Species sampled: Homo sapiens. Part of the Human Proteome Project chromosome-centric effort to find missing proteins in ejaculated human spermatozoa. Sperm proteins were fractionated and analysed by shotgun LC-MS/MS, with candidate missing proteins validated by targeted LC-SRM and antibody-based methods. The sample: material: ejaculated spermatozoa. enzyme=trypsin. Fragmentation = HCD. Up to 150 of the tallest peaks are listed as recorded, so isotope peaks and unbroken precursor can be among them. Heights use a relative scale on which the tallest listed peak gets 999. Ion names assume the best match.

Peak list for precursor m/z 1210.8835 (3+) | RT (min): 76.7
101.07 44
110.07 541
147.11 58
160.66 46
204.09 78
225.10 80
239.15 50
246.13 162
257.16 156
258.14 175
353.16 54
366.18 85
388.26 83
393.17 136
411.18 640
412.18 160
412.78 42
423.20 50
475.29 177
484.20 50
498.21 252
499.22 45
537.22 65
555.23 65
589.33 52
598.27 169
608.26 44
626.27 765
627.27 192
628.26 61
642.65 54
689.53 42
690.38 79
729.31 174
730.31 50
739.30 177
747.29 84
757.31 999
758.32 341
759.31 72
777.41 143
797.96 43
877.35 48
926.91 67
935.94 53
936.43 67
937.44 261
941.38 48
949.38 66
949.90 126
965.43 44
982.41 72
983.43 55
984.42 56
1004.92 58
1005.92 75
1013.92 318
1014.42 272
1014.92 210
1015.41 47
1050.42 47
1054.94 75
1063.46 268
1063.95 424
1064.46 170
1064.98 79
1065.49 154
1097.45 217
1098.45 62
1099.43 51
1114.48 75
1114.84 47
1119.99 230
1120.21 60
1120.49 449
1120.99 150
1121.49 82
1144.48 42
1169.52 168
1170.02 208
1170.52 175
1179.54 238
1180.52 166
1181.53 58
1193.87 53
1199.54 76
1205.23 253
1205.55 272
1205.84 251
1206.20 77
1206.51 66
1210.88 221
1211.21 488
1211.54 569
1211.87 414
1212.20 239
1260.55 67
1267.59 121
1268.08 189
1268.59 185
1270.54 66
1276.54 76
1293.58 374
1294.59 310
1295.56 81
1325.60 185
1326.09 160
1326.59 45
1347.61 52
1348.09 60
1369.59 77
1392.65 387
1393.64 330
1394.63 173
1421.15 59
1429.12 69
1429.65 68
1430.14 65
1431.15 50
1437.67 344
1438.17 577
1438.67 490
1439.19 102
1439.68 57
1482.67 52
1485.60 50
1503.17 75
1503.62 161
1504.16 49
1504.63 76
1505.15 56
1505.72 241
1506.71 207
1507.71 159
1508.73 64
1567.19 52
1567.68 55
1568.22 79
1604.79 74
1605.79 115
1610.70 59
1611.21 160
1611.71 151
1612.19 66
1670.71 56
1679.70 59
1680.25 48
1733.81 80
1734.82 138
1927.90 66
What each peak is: 147.11 y1 +K, 388.26 y3 +LQ, 475.29 y4 +S, 589.33 y5 +N, 690.38 y6 +T, 777.41 y7 +S, 937.44 y8 +C[Carbamidomethyl], 1065.49 y9 +Q, 1179.54 y10 +N, 1293.58 y11 +N, 1392.65 y12 +V, 1505.72 y13 +I, 1604.79 y14 +V, 1733.81 y15 +E, 935.94 y16++ +H, 1927.90 y17 +G, 1267.59 y22++, 1437.67 y25++ +PQN[Deamidated], 1503.17 y26++ +M, 1567.19 y28++ +GA, 1610.70 y29++ +S, 411.18 b3 +C[Carbamidomethyl]IH, 498.21 b4 +S, 555.23 b5 +G, 626.27 b6 +A, 757.31 b7 +M, 982.41 b9 +PQ, 1097.45 b10 +N[Deamidated], 1503.62 b13 +YQD, 949.38 b17++, 1013.92 b18++ +E, 1063.46 b19++ +V, 1119.99 b20++ +I, 1169.52 b21++ +V, 1347.61 b24++ +NNQ, 257.16 y2-H2O, 258.14 y2-NH3, 1276.54 y11-NH3, 1429.12 y25-NH3++, 393.17 b3-H2O, 537.22 b5-H2O, 608.26 b6-H2O, 739.30 b7-H2O, 1485.60 b13-H2O, 1004.92 b18-H2O++, 1054.94 b19-NH3++, 246.13 a2, 598.27 a6, 729.31 a7, 1210.88 precursor+++, 225.10 int(HS), 353.16 int(HSGA), 366.18 int(HEV), 423.20 int(GHEV), 747.29 int(PQN[Deamidated]YQD), 101.07 imm Q, 110.07 imm H, 412.18 b3 iso1, 627.27 b6 iso1, 730.31 a7 iso1, 758.32 b7 iso1, 1014.42 b18++ iso1, 1014.92 b18++ iso2, 1098.45 b10 iso1, 1120.49 b20++ iso1, 1120.99 b20++ iso2, 1121.49 b20++ iso3, 1170.02 b21++ iso1, 1170.52 b21++ iso2, 1211.21 precursor+++ iso1, 1211.54 precursor+++ iso2, 1211.87 precursor+++ iso3, 1294.59 y11 iso1, 1438.17 y25++ iso1, 1438.67 y25++ iso2, 1504.63 b13 iso1, 1567.68 y28++ iso1, 1605.79 y14 iso1, 1611.21 y29++ iso1, 1611.71 y29++ iso2, 1734.82 y15 iso1
Matches:
* C[Carbamidomethyl]IHSGAMPQN[Deamidated]YQDSLGHEVIVNNQC[Carbamidomethyl]STNSLQK	probable, 95%
Chemical formula: C149H236N46O54S3 | Calculated mass: 3629.6297 Da | Mass error: -0.3 ppm | Share of listed intensity explained: 71% | Backbone bonds with an ion: 24 of 31 | Source protein: A-kinase anchor protein 4 (AKAP4, Q5JQC9) | Location: 741-772 | Measured neutral mass: 3629.629 Da | Order not fixed by the main ion series: C1-H3, P8-Q9, Y11-D13, S14-L15, L30-Q31